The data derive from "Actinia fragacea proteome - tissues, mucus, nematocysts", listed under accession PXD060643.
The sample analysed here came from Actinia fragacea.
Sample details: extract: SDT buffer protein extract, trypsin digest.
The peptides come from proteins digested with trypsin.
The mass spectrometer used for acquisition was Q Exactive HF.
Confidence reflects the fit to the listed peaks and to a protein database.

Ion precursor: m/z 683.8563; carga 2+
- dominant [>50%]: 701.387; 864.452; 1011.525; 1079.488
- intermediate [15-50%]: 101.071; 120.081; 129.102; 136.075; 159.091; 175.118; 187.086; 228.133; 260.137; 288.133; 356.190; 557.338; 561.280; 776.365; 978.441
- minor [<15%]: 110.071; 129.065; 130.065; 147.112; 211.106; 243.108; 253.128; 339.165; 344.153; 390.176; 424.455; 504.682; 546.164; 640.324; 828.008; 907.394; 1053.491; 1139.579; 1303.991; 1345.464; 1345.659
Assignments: 175.12 [y1], 557.34 [y5], 701.39 [y7], 864.45 [y8], 1011.53 [y9], 1139.58 [y10], 228.13 [b2], 356.19 [b3], 211.11 [b2-NH3], 339.17 [b3-NH3], 243.11 [int. NQ], 390.18 [int. NQF], 101.07 [Imm-Q], 120.08 [Imm-F], 136.08 [Imm-Y]
Peptide call: INQFYGSPTAIR (confident)
Calculated monoisotopic mass: 1365.7041 Da
Error: -4.4 ppm
Matched intensity: 50%
Backbone bonds with an ion: 6 of 11
Measured neutral mass: 1365.698 Da
Order not fixed by the main ion series: I1-N2, G6-S7, P8-I11